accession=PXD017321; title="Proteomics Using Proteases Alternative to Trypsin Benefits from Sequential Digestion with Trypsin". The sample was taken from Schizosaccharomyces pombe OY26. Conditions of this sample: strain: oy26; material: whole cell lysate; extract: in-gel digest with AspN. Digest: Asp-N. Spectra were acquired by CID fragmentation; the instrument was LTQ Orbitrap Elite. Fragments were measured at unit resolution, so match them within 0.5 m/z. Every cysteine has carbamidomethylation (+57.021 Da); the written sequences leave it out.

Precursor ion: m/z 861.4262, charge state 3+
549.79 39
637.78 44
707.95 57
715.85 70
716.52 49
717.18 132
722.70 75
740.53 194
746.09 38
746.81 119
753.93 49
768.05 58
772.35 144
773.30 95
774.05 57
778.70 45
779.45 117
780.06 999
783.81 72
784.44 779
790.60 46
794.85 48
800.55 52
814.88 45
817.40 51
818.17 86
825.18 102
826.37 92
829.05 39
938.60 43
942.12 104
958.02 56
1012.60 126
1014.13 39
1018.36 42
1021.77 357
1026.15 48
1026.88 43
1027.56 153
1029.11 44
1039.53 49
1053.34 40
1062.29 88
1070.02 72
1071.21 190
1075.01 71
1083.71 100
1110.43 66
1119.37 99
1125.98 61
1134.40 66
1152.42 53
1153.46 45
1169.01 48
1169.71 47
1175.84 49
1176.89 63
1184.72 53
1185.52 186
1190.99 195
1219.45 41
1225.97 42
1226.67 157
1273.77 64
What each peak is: {"y14++": 715.85, "b7": 740.53, "y15++": 772.35, "y16++": 829.05, "b9": 1039.53, "y22++": 1184.72, "b22++": 1190.99}
Proposed peptide: DVPMVPTWIIGTPDGNEHGSYLAL (prob. 90%)
Calculated monoisotopic mass: 2581.2523 Da
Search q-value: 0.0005
Protein match: Hexokinase-1 (hxk1, Q09756)
Residues: 66-89
Protein's organism: Schizosaccharomyces pombe